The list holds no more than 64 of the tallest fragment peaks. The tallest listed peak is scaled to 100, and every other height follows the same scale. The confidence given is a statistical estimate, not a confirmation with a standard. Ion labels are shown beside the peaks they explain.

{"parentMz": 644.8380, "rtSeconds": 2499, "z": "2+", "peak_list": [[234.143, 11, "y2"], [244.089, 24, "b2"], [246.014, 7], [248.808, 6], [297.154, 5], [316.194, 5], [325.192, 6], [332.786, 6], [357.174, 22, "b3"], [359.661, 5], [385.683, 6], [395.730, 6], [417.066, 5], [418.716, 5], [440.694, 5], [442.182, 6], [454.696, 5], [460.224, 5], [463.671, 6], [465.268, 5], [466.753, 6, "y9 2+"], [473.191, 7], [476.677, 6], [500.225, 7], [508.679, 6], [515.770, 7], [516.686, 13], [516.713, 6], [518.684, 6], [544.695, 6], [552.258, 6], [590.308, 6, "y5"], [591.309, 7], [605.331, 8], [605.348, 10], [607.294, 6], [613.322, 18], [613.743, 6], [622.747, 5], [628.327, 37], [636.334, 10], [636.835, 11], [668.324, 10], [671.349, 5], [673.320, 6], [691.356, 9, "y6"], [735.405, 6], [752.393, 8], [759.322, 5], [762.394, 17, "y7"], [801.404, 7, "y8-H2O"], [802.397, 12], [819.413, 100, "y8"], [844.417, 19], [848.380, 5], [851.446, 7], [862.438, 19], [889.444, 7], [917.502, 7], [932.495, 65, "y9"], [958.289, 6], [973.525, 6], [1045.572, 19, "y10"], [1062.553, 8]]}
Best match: DQILGATIENSK - confident, 99%
Modified residues: none
Molecular formula: C54H93N15O21
Theoretical neutral mass: 1287.6670 Da
Backbone bonds with an ion: 7 of 11
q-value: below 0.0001
From protein: Keratin, type I cytoskeletal 19 (KRT19, P08728)
Neutral mass: 1287.661 Da

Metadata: The origin of the sample is Bos taurus. Sample details: strain: Holstein (donor dams); material: pooled embryos; setting: developed in vivo; time: 8-12 cell stage. Digestion protease: trypsin. Recorded on timsTOF Pro.